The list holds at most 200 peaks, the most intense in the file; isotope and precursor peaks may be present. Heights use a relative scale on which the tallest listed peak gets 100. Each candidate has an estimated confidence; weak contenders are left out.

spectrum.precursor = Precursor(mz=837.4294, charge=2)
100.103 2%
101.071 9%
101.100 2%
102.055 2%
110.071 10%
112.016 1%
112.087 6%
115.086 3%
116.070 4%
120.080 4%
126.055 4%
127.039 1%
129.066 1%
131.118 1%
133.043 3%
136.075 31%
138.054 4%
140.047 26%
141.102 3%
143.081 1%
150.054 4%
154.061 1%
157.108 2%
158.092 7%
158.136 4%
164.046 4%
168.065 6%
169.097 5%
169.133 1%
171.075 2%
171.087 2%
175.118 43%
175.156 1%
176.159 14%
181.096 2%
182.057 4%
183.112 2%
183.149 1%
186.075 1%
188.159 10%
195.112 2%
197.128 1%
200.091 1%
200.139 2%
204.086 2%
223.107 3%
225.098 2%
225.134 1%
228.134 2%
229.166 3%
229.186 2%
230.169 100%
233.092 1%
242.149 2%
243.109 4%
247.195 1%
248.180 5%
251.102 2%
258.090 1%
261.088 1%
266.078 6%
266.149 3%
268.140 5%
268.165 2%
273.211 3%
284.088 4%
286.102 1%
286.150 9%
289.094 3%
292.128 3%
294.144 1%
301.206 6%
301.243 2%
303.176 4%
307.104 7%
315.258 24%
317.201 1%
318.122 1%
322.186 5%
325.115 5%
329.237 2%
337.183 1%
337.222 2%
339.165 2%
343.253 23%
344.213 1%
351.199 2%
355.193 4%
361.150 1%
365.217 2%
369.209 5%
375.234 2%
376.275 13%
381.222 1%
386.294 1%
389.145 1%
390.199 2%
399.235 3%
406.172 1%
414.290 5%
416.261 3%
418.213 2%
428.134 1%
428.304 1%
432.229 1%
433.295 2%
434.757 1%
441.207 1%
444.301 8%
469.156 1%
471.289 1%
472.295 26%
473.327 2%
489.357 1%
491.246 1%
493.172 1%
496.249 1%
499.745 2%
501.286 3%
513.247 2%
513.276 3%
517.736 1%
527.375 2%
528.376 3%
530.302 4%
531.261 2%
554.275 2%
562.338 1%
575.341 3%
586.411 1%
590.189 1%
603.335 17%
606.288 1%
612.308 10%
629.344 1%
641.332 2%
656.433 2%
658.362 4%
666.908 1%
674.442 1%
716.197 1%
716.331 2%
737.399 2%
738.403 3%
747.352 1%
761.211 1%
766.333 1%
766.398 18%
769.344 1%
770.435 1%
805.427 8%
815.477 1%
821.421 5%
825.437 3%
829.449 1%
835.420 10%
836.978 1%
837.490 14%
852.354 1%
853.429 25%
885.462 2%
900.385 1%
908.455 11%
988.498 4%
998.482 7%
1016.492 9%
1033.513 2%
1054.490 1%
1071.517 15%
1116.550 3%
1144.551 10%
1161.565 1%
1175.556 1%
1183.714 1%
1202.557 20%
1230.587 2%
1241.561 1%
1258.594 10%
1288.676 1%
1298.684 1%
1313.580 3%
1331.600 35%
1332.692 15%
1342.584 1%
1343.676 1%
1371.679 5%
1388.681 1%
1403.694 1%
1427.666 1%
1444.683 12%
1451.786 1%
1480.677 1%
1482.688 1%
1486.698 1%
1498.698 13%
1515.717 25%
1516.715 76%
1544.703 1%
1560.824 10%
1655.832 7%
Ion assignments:
175.118 → y1
303.176 → y2
416.261 → y3
530.302 → y4
658.362 → y5
821.421 → y6
908.455 → y7
1071.517 → y8
1202.557 → y9
1331.600 → y10
343.253 → b1
472.295 → b2
603.335 → b3
766.398 → b4
853.429 → b5
1016.492 → b6
1144.551 → b7
1258.594 → b8
1371.679 → b9
157.108 → y1-H2O
158.092 → y1-NH3
286.150 → y2-NH3
399.235 → y3-NH3
513.276 → y4-NH3
641.332 → y5-NH3
1054.490 → y8-NH3
1313.580 → y10-H2O
835.420 → b5-H2O
998.482 → b6-H2O
1241.561 → b8-NH3
315.258 → a1
444.301 → a2
575.341 → a3
738.403 → a4
825.437 → a5
988.498 → a6
1116.550 → a7
1343.676 → a9
200.139 → internal NL-CO
223.107 → internal YS-CO
228.134 → internal NL
233.092 → internal YS-H2O
242.149 → internal LQ
243.109 → internal QN
251.102 → internal YS
261.088 → internal EM
292.128 → internal YQ
406.172 → internal YQN
101.071 → imm Q
102.055 → imm E
112.087 → imm R-NH3
136.075 → imm Y
230.169 → tag ion
Top candidate: [TMT6plex]-IEMYSYQNLQR [0.99]
PTMs: a TMT 6/10/11-plex tag on the N-terminus | Theoretical neutral mass: 1672.8446 Da | Mass error: -0.2 ppm | Explained intensity: 51% | Bonds covered: 10 of 10 | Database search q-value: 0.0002 | Protein: Acyl-CoA synthetase short-chain family member 3, mitochondrial (NEMVEDRAFT_v1g158601, A7RH51) | Residues: 136-146 | Organism: Nematostella vectensis | Measured neutral mass: 1672.844 Da | Order not fixed by the main ion series: none

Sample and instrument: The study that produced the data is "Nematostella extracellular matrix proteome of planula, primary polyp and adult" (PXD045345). Sample from Nematostella vectensis. Recorded for this sample: material: decellularized mesoglea (extracellular matrix). Digestion of the proteins employed trypsin. Measurements were performed with Q Exactive as the instrument.